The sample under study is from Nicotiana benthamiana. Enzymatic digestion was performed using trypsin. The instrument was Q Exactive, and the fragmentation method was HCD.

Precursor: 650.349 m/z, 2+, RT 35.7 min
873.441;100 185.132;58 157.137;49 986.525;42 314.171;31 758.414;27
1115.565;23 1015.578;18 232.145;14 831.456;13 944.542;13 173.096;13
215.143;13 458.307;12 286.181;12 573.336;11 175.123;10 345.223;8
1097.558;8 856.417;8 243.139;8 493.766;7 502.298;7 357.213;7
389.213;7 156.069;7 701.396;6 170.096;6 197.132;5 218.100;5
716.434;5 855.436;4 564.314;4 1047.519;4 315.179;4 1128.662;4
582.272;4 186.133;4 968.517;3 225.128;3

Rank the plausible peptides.
ALELN(deam)GQDLLGR
ID confidence: almost certain, 99%

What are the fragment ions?
y3 +LGR = 345.22 | y4 +L = 458.31 | y5 +D = 573.34 | y6 +Q = 701.40 | y7 +G = 758.41 | y8 +N(deam) = 873.44 | y9 +L = 986.53 | y9++ = 493.77 | y10 +E = 1115.57 | b3 +ALE = 314.17 | y8-H2O = 855.44 | y8-NH3 = 856.42 | y9-H2O = 968.52 | y10-H2O = 1097.56 | b6-NH3 = 582.27